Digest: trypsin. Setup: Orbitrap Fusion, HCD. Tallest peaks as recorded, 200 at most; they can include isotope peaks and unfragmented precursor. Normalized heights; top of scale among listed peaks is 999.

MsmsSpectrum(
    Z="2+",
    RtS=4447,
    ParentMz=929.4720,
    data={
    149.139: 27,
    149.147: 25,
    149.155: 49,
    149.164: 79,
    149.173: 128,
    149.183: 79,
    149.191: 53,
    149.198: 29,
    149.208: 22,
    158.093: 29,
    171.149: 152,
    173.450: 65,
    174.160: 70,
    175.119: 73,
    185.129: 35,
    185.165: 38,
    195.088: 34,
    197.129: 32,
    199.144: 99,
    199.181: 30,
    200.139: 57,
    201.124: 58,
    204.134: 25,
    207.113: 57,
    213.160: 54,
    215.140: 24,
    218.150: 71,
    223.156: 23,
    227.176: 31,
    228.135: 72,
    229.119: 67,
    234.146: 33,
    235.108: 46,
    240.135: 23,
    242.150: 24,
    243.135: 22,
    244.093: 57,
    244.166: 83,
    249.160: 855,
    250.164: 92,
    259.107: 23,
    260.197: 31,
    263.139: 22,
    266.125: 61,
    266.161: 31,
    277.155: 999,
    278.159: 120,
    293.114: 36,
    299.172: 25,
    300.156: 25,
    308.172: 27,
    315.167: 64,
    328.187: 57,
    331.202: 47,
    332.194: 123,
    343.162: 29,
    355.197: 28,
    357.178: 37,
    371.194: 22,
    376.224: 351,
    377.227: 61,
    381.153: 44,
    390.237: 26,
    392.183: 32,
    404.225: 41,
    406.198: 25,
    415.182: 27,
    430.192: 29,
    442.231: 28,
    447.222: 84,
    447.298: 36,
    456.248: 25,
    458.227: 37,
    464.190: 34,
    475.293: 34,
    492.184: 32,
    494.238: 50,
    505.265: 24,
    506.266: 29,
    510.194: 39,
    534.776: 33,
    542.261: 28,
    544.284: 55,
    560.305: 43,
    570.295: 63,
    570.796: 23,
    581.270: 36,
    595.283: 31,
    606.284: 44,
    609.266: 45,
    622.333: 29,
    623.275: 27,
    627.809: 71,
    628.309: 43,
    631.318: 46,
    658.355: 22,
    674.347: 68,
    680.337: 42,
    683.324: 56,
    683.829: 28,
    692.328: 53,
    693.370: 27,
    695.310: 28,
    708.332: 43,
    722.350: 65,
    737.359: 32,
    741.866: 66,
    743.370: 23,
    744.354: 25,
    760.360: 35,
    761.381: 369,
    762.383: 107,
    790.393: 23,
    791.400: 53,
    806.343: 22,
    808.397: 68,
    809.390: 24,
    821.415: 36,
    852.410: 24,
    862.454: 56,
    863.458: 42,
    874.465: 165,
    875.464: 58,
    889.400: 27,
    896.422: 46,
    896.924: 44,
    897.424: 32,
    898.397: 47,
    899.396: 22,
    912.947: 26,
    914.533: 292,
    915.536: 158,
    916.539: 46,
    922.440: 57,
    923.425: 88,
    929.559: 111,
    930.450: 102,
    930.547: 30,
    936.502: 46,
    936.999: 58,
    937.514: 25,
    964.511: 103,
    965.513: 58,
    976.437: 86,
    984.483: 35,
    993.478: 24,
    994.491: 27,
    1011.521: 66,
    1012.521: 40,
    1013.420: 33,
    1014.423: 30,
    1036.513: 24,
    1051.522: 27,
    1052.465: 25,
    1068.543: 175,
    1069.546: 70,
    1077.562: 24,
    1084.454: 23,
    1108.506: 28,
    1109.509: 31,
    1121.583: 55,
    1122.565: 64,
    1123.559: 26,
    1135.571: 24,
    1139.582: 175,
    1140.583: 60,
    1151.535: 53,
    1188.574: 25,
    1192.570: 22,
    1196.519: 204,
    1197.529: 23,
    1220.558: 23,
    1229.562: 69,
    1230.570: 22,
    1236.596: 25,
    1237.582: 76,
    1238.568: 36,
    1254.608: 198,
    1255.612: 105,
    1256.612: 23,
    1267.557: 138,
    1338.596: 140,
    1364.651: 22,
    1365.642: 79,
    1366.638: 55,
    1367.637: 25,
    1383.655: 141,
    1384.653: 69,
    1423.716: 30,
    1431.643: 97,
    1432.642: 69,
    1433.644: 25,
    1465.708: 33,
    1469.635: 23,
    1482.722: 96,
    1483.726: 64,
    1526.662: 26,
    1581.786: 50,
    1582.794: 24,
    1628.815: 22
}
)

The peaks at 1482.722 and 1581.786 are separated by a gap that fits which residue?
The gap comes to 99.064. The residue that fits is valine (V), residue mass 99.068.

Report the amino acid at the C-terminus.
K (lysine).

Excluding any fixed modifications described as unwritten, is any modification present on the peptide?
Yes. To be listed: deamidation on N6.

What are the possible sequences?
YIVVEN[Deamidated]AGHISNLDNAK (high)

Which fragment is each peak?
int. VV-CO 171.149, int. IV-CO 185.165, int. GH 195.088, int. VV 199.144, y2-H2O+ 200.139, y2-NH3+ 201.124, int. IV 213.160, y2+ 218.150, int. NL 228.135, int. VE 229.119, int. N[Deamidated]AG 244.093, a2+ 249.160, a2+ 13C 250.164, int. AGH 266.125, b2+ 277.155, b2+ 13C 278.159, int. GHI 308.172, y3-NH3+ 315.167, int. VVE 328.187, y3+ 332.194, int. NLD 343.162, b3+ 376.224, b3+ 13C 377.227, int. N[Deamidated]AGH 381.153, int. VEN[Deamidated]A 415.182, y4-NH3+ 430.192, y4+ 447.222, a4+ 447.298, b4+ 475.293, y9++ 506.266, y10++ 534.776, y5+ 560.305, y11++ 570.295, y11++ 13C 570.796, y12++ 627.809, y12++ 13C 628.309, y6+ 674.347, y13-H2O++ 683.324, y13-H2O++ 13C 683.829, y13++ 692.328, y14++ 741.866, y7-H2O+ 743.370, y7-NH3+ 744.354, y7+ 761.381, y7+ 13C 762.383, b7+ 790.393, y15++ 791.400, y8+ 874.465, y8+ 13C 875.464, b9+ 984.483, y9-NH3+ 994.491, y9+ 1011.521, y9+ 13C 1012.521, y10-NH3+ 1051.522, y10+ 1068.543, y10+ 13C 1069.546, y11-NH3+ 1122.565, y11-NH3+ 13C 1123.559, y11+ 1139.582, y11+ 13C 1140.583, y12-H2O+ 1236.596, y12-NH3+ 1237.582, y12+ 1254.608, y12+ 13C 1255.612, y12+ 13C2 1256.612, y13-H2O+ 1365.642, y13-H2O+ 13C 1366.638, y13-H2O+ 13C2 1367.637, y13+ 1383.655, y13+ 13C 1384.653, y14-NH3+ 1465.708, y14+ 1482.722, y14+ 13C 1483.726, y15+ 1581.786, y15+ 13C 1582.794